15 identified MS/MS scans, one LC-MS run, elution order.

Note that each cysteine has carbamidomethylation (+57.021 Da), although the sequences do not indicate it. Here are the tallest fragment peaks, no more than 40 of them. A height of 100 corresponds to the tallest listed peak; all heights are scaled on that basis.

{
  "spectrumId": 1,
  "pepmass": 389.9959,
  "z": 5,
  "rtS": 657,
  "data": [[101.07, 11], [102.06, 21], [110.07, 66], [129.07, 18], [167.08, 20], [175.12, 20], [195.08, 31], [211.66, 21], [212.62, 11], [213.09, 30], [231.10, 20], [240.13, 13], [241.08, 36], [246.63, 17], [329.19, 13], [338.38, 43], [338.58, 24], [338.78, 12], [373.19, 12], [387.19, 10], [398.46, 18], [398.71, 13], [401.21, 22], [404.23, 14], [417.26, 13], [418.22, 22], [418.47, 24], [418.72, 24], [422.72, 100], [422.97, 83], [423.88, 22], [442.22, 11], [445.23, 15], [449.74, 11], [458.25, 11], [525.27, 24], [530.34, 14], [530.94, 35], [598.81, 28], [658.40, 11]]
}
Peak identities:
101.07  Imm-Q
102.06  a1
110.07  Imm-H
231.10  a2
241.08  b2-H2O
338.38  y15^5
338.58  y15^5+i
338.78  y15^5+2i
417.26  y3
445.23  y11^3
449.74  y7-NH3^2
458.25  y7^2
530.34  y4
530.94  y14^3
598.81  y10^2
658.40  y5
Putative peptide: EEPGSLHSGHQEQLNRK [very likely]
Monoisotopic mass: 1944.9402 Da; Matched intensity: 39%; Taxon: Homo sapiens; Precursor neutral mass: 1944.943 Da; Residues the ladder does not order: G4-L6, S8-H10, Q11-E12, N15-K17

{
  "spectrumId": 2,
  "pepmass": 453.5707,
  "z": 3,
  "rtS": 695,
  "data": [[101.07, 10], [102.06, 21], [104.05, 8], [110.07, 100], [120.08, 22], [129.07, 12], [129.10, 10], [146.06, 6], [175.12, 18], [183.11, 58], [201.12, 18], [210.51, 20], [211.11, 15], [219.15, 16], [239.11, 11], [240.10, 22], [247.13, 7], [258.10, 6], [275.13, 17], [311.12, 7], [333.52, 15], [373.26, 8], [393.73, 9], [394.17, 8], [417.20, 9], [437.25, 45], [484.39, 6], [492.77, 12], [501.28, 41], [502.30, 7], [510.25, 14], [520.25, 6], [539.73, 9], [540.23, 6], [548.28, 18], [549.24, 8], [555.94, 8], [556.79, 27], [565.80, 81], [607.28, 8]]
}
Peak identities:
101.07  Imm-Q
102.06  a1
175.12  y1
201.12  a2
211.11  b2-H2O
373.26  y3
393.73  y6^2
437.25  y7^2
492.77  y8-NH3^2
501.28  y8^2
502.30  y4
556.79  y9-H2O^2
565.80  y9^2
Putative peptide: EVEQSRQEVVR [near certain]
Monoisotopic mass: 1357.6950 Da; Matched intensity: 42%; Taxon: Homo sapiens; Precursor neutral mass: 1357.690 Da; Residues the ladder does not order: E1-V2, R6-Q7

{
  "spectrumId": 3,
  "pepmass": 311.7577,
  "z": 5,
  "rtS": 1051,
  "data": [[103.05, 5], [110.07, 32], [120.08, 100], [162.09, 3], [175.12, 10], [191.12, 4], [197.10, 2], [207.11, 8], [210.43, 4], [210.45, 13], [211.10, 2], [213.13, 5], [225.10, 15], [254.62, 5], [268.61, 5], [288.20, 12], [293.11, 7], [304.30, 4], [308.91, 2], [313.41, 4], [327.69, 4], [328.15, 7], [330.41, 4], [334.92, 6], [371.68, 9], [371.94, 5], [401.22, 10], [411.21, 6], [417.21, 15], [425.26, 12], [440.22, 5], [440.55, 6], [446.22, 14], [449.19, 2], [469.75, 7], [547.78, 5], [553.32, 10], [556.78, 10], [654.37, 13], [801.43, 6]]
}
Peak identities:
110.07  Imm-H
120.08  Imm-F
175.12  y1
191.12  a2
197.10  internal SH-CO
213.13  y3^2
225.10  internal SH
288.20  y2
327.69  y5^2
401.22  y6^2
417.21  y10^3
425.26  y3
446.22  y11^3
449.19  internal HSSH
469.75  y7^2
547.78  y9-H2O^2
553.32  y4
556.78  y9^2
654.37  y5
801.43  y6
Putative peptide: AFSHSSHFTQHLR [near certain]
Monoisotopic mass: 1553.7488 Da; Matched intensity: 72%; Taxon: Homo sapiens; Precursor neutral mass: 1553.752 Da; Residues the ladder does not order: A1-F2

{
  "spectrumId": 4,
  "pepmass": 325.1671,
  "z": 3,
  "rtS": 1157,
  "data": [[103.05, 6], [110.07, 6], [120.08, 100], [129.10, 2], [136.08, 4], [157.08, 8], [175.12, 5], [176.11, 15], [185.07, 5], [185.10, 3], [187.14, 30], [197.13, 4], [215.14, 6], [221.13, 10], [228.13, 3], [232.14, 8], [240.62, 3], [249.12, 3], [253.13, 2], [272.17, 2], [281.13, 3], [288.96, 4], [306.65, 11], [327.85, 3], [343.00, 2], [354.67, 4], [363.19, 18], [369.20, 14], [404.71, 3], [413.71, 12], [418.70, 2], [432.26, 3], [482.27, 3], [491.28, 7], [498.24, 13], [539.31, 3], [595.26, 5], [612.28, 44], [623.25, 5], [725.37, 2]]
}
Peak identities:
110.07  Imm-H
120.08  Imm-F
175.12  y1
185.10  y3^2
187.14  internal TL-CO
197.13  internal TL-H2O
215.14  internal TL
221.13  a2
228.13  internal LN
232.14  y2
240.62  y4-H2O^2
249.12  b2
306.65  y5^2
354.67  y6-NH3^2
363.19  y6^2
369.20  y3
404.71  y7-H2O^2
413.71  y7^2
498.24  y4
595.26  y5-NH3
612.28  y5
725.37  y6
Putative peptide: FTLNEHGR [near certain]
Monoisotopic mass: 972.4777 Da; Matched intensity: 79%; Taxon: Homo sapiens; Precursor neutral mass: 972.479 Da; Residues the ladder does not order: none

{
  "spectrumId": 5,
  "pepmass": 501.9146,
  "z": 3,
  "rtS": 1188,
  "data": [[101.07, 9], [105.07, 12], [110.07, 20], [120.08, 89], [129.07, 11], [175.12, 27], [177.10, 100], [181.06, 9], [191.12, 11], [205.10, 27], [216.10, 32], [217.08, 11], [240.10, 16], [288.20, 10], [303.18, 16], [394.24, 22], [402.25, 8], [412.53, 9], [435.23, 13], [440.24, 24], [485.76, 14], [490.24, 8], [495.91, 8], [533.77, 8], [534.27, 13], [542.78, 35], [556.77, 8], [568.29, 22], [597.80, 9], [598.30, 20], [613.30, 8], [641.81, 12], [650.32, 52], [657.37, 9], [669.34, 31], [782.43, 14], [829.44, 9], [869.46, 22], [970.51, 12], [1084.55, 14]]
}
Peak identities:
101.07  Imm-Q
110.07  Imm-H
120.08  Imm-F
175.12  y1
177.10  a2
205.10  b2
216.10  internal SQ
303.18  y2
435.23  y7^2
440.24  y3
485.76  y8^2
495.91  prec-H2O^3
533.77  y9-H2O^2
534.27  y9-NH3^2
542.78  y9^2
568.29  y4
597.80  y10-H2O^2
598.30  y10-NH3^2
641.81  y11-NH3^2
650.32  y11^2
669.34  y5
782.43  y6
869.46  y7
970.51  y8
1084.55  y9
Putative peptide: GFSQNTSLTQHQR [near certain]
Monoisotopic mass: 1502.7226 Da; Matched intensity: 80%; Taxon: Homo sapiens; Precursor neutral mass: 1502.722 Da; Residues the ladder does not order: G1-F2, S3-Q4

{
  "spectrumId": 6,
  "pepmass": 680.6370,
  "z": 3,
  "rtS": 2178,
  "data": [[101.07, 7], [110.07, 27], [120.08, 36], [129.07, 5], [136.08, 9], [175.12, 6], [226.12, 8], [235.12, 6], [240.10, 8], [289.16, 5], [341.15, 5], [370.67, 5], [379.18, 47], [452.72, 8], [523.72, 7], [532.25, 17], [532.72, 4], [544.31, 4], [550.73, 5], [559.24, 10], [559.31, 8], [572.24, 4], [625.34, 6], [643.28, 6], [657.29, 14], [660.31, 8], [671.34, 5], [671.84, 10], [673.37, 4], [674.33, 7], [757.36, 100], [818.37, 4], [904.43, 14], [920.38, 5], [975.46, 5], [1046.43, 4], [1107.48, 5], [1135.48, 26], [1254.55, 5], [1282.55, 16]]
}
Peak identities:
101.07  Imm-Q
120.08  Imm-F
136.08  Imm-Y
175.12  y1
226.12  internal PQ
289.16  y2
370.67  y7-NH3^2
379.18  y7^2
452.72  y8^2
523.72  b9-H2O^2
532.25  y5
532.72  b9^2
559.24  b10-H2O^2
643.28  b5
660.31  y6
757.36  y7
904.43  y8
920.38  b7
975.46  y9
1046.43  b9-H2O
1107.48  a10
1135.48  b10
1254.55  a11
1282.55  b11
Putative peptide: DNRQENYGSAFPQGGENR with an M+1 precursor [very likely]
Monoisotopic mass: 2037.8889 Da; Matched intensity: 75%; Taxon: Homo sapiens; Precursor neutral mass: 2038.889 Da (M+1 peak); Residues the ladder does not order: D1-E5, N6-Y7, G8-S9, G14-E16

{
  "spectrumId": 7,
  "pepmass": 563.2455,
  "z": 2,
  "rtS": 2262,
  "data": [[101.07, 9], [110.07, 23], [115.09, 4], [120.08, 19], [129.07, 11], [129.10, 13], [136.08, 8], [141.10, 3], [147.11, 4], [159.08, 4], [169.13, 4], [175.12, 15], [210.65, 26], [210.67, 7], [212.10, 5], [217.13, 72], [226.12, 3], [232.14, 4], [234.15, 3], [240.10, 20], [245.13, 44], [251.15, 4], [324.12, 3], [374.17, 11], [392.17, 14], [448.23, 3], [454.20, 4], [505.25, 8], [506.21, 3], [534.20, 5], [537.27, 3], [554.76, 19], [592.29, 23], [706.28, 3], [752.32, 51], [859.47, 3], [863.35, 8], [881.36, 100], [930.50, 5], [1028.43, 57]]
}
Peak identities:
120.08  Imm-F
175.12  y1
217.13  a2
232.14  y2
245.13  b2
374.17  b3
392.17  y3
505.25  y4
506.21  y8-NH3^2
534.20  b4
592.29  y5
752.32  y6
863.35  y7-H2O
881.36  y7
1028.43  y8
Putative peptide: PFECSICGR [near certain]
Monoisotopic mass: 1124.4743 Da; Matched intensity: 69%; Taxon: Homo sapiens; Precursor neutral mass: 1124.476 Da; Residues the ladder does not order: none

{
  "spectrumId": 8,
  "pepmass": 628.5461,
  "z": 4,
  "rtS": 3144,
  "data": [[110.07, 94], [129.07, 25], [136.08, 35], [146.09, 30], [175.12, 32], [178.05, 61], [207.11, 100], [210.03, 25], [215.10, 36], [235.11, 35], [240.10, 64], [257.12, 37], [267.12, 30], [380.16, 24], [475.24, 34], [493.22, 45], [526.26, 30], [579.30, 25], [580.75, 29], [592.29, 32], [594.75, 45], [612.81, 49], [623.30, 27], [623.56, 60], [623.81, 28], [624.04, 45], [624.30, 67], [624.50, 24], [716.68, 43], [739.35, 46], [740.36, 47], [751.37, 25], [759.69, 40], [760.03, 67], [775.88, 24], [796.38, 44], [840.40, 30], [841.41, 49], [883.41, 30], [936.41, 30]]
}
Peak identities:
110.07  Imm-H
136.08  Imm-Y
175.12  y1
207.11  a2
215.10  internal VD
235.11  b2
475.24  y3
594.75  b10^2
612.81  y10^2
624.04  prec-H2O^4
624.30  prec-H2O^4+i
716.68  y18^3
759.69  y19^3
760.03  y19^3+i
796.38  y6
883.41  y7
936.41  b8
Putative peptide: SFESVDRDDHVEVLSPSHHYR [very likely]
Monoisotopic mass: 2510.1575 Da; Matched intensity: 50%; Taxon: Homo sapiens; Precursor neutral mass: 2510.155 Da; Residues the ladder does not order: S1-F2, S4-D8, D9-H10, E12-L14, P16-H18, H19-Y20

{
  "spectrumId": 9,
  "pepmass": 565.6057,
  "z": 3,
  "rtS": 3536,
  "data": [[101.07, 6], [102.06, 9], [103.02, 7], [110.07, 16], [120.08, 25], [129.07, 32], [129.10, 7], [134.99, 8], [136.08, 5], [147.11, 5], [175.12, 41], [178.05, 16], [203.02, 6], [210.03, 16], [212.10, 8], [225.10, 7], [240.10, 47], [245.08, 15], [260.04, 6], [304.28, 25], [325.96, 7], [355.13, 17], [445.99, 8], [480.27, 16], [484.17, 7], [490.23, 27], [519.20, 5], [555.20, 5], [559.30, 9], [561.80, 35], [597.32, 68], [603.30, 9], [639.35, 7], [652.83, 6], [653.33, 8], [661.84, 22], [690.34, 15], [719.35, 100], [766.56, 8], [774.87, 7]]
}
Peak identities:
101.07  Imm-Q
102.06  a1
136.08  Imm-Y
175.12  y1
240.10  b2-H2O
245.08  internal DE
355.13  b3-H2O
480.27  y8^2
484.17  b4-H2O
490.23  y4
555.20  b5-H2O
561.80  y9^2
597.32  y10^2
603.30  y5
652.83  y11-H2O^2
653.33  y11-NH3^2
661.84  y11^2
690.34  y6
719.35  y12^2
774.87  y13-NH3^2
Putative peptide: EQDEAYRLSLEADR [near certain]
Monoisotopic mass: 1693.7907 Da; Matched intensity: 67%; Taxon: Homo sapiens; Precursor neutral mass: 1693.795 Da; Residues the ladder does not order: E1-Q2, R7-L8, E11-D13

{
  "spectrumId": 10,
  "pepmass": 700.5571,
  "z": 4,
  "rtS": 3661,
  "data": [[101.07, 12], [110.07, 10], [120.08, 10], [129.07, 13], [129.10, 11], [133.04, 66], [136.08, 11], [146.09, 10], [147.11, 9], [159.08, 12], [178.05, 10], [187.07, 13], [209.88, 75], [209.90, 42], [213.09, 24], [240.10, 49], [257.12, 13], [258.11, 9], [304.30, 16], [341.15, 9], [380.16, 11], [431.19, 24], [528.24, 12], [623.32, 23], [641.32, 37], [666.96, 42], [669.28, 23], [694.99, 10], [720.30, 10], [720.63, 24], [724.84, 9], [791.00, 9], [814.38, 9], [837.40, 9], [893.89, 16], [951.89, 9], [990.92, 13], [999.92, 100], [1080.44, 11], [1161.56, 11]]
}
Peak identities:
101.07  a1
110.07  Imm-H
120.08  Imm-F
129.10  y1-H2O
133.04  Imm-C(cam)
147.11  y1
213.09  b2-NH3
431.19  b5
528.24  b6
623.32  b7-H2O
641.32  b7
666.96  y17^3
720.30  y18^3
720.63  y18^3+i
893.89  y15^2
990.92  y17-H2O^2
999.92  y17^2
1161.56  y10
Putative peptide: QTSGGPICPDCGCTFPDHQALESHK [very likely]
Monoisotopic mass: 2798.1847 Da; Matched intensity: 54%; Taxon: Homo sapiens; Precursor neutral mass: 2798.199 Da; Residues the ladder does not order: Q1-G5, P9-D10, C11-F15, P16-H24

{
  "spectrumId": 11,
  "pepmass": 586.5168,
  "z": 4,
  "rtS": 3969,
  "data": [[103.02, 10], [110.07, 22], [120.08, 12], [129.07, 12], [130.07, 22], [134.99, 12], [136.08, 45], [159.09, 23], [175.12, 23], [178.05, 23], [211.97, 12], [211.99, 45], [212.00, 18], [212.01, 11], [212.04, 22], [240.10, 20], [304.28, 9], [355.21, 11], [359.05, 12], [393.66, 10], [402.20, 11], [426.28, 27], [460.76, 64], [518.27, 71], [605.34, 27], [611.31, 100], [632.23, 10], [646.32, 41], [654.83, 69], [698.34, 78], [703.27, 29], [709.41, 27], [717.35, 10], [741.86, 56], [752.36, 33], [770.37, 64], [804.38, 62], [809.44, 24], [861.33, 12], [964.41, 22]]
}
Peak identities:
110.07  Imm-H
120.08  Imm-F
136.08  Imm-Y
159.09  Imm-W
175.12  y1
393.66  b7-H2O^2
460.76  y7^2
518.27  y8^2
611.31  y9^2
632.23  b5
646.32  y10-NH3^2
654.83  y10^2
698.34  y11^2
703.27  b6
741.86  y12^2
770.37  y13^2
861.33  b8
Putative peptide: YDHSEATGSSSWDIQNSFRR [near certain]
Monoisotopic mass: 2342.0312 Da; Matched intensity: 60%; Taxon: Homo sapiens; Precursor neutral mass: 2342.038 Da; Residues the ladder does not order: Y1-E5, I14-R19

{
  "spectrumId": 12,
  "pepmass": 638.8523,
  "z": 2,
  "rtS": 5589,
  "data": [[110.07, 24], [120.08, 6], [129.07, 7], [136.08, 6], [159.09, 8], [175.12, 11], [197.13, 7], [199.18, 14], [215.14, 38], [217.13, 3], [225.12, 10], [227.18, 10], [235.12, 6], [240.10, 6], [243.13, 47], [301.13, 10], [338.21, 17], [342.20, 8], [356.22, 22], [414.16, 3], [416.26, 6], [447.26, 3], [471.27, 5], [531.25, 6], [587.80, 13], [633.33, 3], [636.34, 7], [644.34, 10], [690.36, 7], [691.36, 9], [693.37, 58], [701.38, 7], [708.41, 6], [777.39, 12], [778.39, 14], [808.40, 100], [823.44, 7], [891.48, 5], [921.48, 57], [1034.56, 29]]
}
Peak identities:
136.08  Imm-Y
175.12  y1
199.18  internal LL-CO
215.14  a2
225.12  b2-H2O
227.18  internal LL
243.13  b2
338.21  b3-H2O
342.20  internal LLD
356.22  b3
416.26  y3
636.34  y5
693.37  y6
808.40  y7
921.48  y8
1034.56  y9
Putative peptide: ELLLDGGYLQR [near certain]
Monoisotopic mass: 1275.6823 Da; Matched intensity: 70%; Taxon: Homo sapiens; Precursor neutral mass: 1275.690 Da; Residues the ladder does not order: E1-L2, G7-Y8, L9-Q10

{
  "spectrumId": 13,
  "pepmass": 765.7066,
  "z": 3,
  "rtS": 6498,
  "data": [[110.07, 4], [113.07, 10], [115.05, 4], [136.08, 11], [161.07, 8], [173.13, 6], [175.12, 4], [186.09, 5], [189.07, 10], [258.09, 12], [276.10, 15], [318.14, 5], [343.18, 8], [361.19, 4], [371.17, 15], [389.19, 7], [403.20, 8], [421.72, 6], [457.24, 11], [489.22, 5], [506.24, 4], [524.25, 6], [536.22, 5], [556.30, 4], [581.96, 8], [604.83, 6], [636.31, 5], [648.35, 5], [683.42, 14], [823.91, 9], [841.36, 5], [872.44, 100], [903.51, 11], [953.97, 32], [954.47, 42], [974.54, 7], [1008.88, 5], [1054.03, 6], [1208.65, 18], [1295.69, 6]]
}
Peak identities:
110.07  Imm-H
115.05  internal GG
136.08  Imm-Y
161.07  a2
175.12  y1
186.09  internal AGG
189.07  b2
258.09  b3-H2O
276.10  b3
318.14  internal YPG
361.19  a4
371.17  b4-H2O
389.19  b4
536.22  internal PGYMS
556.30  y11^2
604.83  y12^2
648.35  y13^2
683.42  y7
823.91  y16^2
872.44  y17^2
903.51  y9
953.97  y18^2
954.47  y18^2+i
974.54  y10
1054.03  y20^2
1208.65  y12
1295.69  y13
Putative peptide: GMSIYPGYMSPHAGYPAGGLLR [near certain]
Monoisotopic mass: 2294.0976 Da; Matched intensity: 81%; Taxon: Homo sapiens; Precursor neutral mass: 2294.098 Da; Residues the ladder does not order: G1-M2, G7-M9, G14-Y15, P16-L21

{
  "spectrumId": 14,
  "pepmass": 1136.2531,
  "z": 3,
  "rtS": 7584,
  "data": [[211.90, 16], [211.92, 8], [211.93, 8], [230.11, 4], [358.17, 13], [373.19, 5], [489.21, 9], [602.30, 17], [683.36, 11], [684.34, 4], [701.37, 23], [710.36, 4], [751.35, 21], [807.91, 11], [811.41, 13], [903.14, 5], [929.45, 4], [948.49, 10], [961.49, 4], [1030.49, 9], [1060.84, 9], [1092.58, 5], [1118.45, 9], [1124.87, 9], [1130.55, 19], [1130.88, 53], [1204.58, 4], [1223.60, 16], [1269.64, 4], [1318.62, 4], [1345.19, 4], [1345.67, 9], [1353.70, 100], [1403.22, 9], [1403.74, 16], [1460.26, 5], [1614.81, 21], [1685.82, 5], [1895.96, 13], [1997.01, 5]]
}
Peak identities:
230.11  b2
358.17  b3
373.19  internal QML
489.21  b4
602.30  b5
683.36  b6-H2O
684.34  b6-NH3
701.37  b6
710.36  internal PAWQQV
807.91  y16^2
929.45  y9
948.49  y19^2
1030.49  y10
1269.64  y24^2
1345.19  y26-NH3^2
1345.67  y13
1353.70  y26^2
1403.22  y27^2
1614.81  y16
1685.82  y17
1895.96  y19
1997.01  y20
Putative peptide: TQQMLVPAWQQVTPLAPATTTLTSESVAGSHR [very likely]
Monoisotopic mass: 3405.7351 Da; Matched intensity: 57%; Taxon: Homo sapiens; Precursor neutral mass: 3405.737 Da; Residues the ladder does not order: T1-Q2, P7-A8, W9-V12, P14-L15, P17-T19, T20-L22, S24-R32

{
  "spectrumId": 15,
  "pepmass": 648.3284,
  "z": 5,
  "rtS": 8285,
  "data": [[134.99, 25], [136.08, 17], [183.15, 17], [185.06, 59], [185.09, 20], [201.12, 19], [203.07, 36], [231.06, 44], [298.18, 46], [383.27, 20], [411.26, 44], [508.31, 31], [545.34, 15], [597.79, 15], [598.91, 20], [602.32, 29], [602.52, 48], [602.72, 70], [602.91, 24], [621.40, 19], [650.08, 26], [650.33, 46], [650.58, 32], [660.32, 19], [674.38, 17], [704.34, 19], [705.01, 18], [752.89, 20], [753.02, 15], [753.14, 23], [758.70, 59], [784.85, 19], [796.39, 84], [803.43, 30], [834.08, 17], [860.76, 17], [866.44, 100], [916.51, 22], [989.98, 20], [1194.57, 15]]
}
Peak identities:
136.08  Imm-Y
185.09  internal PS
201.12  internal SI
203.07  a2
231.06  b2
298.18  internal PSI
411.26  internal PSII
508.31  internal PSIIP
545.34  y4
602.32  y25^5
602.52  y25^5+i
602.72  y25^5+2i
602.91  y25^5+3i
621.40  internal PSIIPI
674.38  y5
704.34  y17^3
752.89  y12-NH3^2
758.70  y18^3
796.39  y19^3
803.43  y6
834.08  y20^3
866.44  y21^3
916.51  y7
989.98  y16-NH3^2
Putative peptide: DDPSIIPILYDHEHATFEDILEEIERK [very likely]
Monoisotopic mass: 3236.5877 Da; Matched intensity: 69%; Taxon: Homo sapiens; Precursor neutral mass: 3236.606 Da; Residues the ladder does not order: P3-I6, D11-I20, I24-K27

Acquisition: Origin (species): Homo sapiens. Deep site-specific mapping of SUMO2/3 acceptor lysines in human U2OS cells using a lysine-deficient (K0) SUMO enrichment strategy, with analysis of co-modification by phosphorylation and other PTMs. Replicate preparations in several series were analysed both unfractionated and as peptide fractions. Sample conditions: strain: U2OS; material: cells; method: Q Exactive HF. Proteolysis was carried out with trypsin. Precursors were fragmented using HCD.